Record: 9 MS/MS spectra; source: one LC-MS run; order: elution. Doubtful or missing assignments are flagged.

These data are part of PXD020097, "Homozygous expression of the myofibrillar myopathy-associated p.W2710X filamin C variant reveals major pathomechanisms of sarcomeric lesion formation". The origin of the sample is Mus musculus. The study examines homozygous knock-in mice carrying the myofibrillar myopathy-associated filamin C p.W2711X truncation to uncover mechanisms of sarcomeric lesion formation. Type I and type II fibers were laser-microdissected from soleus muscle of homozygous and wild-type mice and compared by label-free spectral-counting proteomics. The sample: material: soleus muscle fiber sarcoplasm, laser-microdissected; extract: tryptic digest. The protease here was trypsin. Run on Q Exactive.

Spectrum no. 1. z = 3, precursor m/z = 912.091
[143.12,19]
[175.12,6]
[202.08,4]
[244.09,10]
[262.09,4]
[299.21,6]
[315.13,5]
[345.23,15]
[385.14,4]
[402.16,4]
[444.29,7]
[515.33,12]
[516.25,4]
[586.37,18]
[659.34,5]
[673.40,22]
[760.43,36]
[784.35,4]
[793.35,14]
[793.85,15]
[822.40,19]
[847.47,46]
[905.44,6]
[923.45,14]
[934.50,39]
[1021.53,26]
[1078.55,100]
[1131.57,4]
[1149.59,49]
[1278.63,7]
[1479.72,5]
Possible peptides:
#1 (cam)-LKDSGTYTC(cam)TASNEAGSSSSSAAVAVR (prob. 70%)
What each peak is:
a1 143.12
y1 175.12
internal-SN 202.08
internal-NE 244.09
internal-TC(cam) 262.09
b2 299.21
internal-NEA 315.13
y3 345.23
internal-ASNE 402.16
y4 444.29
y5 515.33
y6 586.37
b6 659.34
y7 673.40
y8 760.43
b14(2+) 793.35
b14(2+) isotope 793.85
b7 822.40
y9 847.47
b8-H2O 905.44
b8 923.45
y10 934.50
y11 1021.53
y12 1078.55
y13-H2O 1131.57
y13 1149.59
y14 1278.63

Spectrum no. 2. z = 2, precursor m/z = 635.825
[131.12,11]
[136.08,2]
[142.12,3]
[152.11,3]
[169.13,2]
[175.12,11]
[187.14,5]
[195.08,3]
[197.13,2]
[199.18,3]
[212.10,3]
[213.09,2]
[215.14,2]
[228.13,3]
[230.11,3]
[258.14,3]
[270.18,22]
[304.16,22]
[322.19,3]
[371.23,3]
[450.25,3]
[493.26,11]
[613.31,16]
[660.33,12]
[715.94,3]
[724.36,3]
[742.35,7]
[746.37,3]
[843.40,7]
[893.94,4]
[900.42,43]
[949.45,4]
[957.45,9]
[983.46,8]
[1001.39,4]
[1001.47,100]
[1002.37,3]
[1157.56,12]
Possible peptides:
#1 LK(fo)TGTEYQFR (prob. 90%)
What each peak is:
imm(Y) 136.08
y1 175.12
internal-K(fo)T 258.14
b2 270.18
y2 322.19
b3 371.23
y3 450.25
y4 613.31
y5 742.35
y6 843.40
y7 900.42
y8-H2O 983.46
y8 1001.47
y9 1157.56

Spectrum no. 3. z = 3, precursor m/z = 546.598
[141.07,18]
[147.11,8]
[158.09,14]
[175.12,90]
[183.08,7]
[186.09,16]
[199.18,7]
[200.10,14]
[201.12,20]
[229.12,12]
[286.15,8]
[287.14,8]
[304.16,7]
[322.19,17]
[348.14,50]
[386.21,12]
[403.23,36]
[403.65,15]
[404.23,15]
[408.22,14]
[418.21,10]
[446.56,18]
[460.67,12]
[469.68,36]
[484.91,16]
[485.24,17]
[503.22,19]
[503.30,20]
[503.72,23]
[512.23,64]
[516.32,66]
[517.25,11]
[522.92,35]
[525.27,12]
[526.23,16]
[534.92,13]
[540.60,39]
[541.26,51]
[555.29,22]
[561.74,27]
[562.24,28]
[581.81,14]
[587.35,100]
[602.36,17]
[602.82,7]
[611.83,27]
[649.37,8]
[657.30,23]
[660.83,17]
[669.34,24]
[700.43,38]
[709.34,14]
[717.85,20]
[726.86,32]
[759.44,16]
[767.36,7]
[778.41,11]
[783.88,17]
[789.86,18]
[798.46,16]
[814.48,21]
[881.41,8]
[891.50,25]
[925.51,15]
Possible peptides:
#1 ANDDLKENIAIVER + a calcium ion in place of two protons (+37.947 Da) (site open) (prob. 90%)
What each peak is:
a2 158.09
y1 175.12
b2 186.09
internal-DL-CO 201.12
internal-DL 229.12
y2-H2O 286.15
y2-NH3 287.14
y2 304.16
y3-NH3 386.21
y3 403.23
b7-H2O(2+) 403.65
y11(3+) 446.56
b8-H2O(2+) 460.67
b8(2+) 469.68
y12(3+) 484.91
y12(3+) isotope 485.24
y4 516.32
y13(3+) 522.92
b9(2+) 526.23
prec-H2O(3+) 540.60
y9(2+) 555.29
b10(2+) 561.74
b10(2+) isotope 562.24
y5 587.35
y10-H2O(2+) 602.82
y10(2+) 611.83
y11-NH3(2+) 660.83
y11(2+) 669.34
y6 700.43
y12-H2O(2+) 717.85
y12(2+) 726.86
y13(2+) 783.88
y7 814.48

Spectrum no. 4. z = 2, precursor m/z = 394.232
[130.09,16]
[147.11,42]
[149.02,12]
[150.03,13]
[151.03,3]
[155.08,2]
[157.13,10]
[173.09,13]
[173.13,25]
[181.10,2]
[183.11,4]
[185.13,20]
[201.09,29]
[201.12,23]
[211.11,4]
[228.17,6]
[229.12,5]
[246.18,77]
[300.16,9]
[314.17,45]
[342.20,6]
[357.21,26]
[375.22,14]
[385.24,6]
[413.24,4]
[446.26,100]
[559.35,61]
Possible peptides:
#1 (fo)-VTIAEVK (prob. 80%)
What each peak is:
y1-NH3 130.09
y1 147.11
internal-IA-CO 157.13
internal-AE-CO 173.09
internal-IA 185.13
internal-AE 201.09
a2 201.12
b2-H2O 211.11
y2-H2O 228.17
b2 229.12
y2 246.18
internal-AEV 300.16
internal-IAE 314.17
b3 342.20
y3-H2O 357.21
y3 375.22
a4 385.24
b4 413.24
y4 446.26
y5 559.35

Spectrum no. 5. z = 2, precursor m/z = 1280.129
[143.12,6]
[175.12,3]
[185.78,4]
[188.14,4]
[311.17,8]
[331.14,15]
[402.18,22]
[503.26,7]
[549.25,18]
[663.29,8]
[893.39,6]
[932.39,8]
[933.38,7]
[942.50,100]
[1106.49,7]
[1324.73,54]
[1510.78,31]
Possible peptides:
#1 (cam)-IC(cam)AFNTEGVGEPATIPGSVVAQER (prob. 40%)
What each peak is:
a1 143.12
y1 175.12
b2 331.14
b3 402.18
y4 503.26
b4 549.25
b5 663.29
b7 893.39
b8-H2O 932.39
b8-NH3 933.38
y9 942.50
b10 1106.49
y13 1324.73
y15 1510.78

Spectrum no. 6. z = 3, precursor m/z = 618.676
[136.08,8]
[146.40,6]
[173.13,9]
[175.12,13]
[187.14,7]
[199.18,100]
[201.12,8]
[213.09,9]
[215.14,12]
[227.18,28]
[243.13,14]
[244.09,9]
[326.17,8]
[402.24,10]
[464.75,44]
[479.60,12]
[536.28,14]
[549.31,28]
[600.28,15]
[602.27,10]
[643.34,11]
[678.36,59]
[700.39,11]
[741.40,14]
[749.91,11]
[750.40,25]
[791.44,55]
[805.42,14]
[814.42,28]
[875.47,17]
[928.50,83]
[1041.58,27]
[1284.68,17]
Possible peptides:
#1 LLETIDQLHLEFAK(fo)R (prob. 85%)
What each peak is:
y1 175.12
internal-TI-CO 187.14
a2 199.18
internal-TI 215.14
b2 227.18
internal-LE 243.13
internal-DQ 244.09
y3 402.24
y7(2+) 464.75
y4 549.31
y5 678.36
y12(2+) 749.91
y6 791.44
y13-H2O(2+) 805.42
y13(2+) 814.42
y7 928.50
y8 1041.58
y10 1284.68

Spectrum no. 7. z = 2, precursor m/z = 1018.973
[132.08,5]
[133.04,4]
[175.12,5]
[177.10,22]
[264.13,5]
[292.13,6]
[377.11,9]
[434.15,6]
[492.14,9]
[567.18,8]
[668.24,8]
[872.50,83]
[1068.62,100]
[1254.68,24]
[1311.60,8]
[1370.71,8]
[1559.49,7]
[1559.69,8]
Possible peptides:
#1 (cam)-FSC(cam)DTDGEPVPTVTWLR (prob. 40%)
What each peak is:
imm(C(cam)) 133.04
y1 175.12
a1 177.10
a2 264.13
b2 292.13
internal-C(cam)DT 377.11
b3-H2O 434.15
internal-C(cam)DTD 492.14
b4 567.18
b5 668.24
y7 872.50
y9 1068.62
y11 1254.68

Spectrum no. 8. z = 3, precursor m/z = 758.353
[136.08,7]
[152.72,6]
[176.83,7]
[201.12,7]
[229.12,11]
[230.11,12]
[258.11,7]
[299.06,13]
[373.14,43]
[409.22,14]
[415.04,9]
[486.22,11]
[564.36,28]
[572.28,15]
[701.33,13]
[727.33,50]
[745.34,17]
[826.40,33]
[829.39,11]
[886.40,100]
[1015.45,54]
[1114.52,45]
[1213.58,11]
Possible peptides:
#1 (cam)-AEDLSATVTDVVEGQEYSFR (prob. 35%)
What each peak is:
imm(Y) 136.08
internal-LS 201.12
internal-DL 229.12
a2 230.11
b2 258.11
b3 373.14
y3 409.22
b4 486.22
y4 572.28
y5 701.33
b7-H2O 727.33
b7 745.34
b8-H2O 826.40
y6 829.39
y7 886.40
y8 1015.45
y9 1114.52
y10 1213.58

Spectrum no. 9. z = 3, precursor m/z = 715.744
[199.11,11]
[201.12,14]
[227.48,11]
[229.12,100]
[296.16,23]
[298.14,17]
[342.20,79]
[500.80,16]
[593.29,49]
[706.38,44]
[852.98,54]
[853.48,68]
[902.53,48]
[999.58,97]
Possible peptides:
#1 VELVPPTPAEIPTAIQSVK(fo)K (prob. 20%)
#2 VELVPPTPAEIPT(fo)AIQSVKK (prob. 10%)
#3 VELVPPTPAEIPTAIQS(fo)VKK (prob. 10%)
The doubt is over which residue is modified.
What each peak is (top candidate):
internal-PT 199.11
a2 201.12
b2 229.12
internal-PPT 296.16
internal-PAE 298.14
b3 342.20
internal-PPTPAE 593.29
y16(2+) 852.98
y16(2+) isotope 853.48
y8 902.53
y9 999.58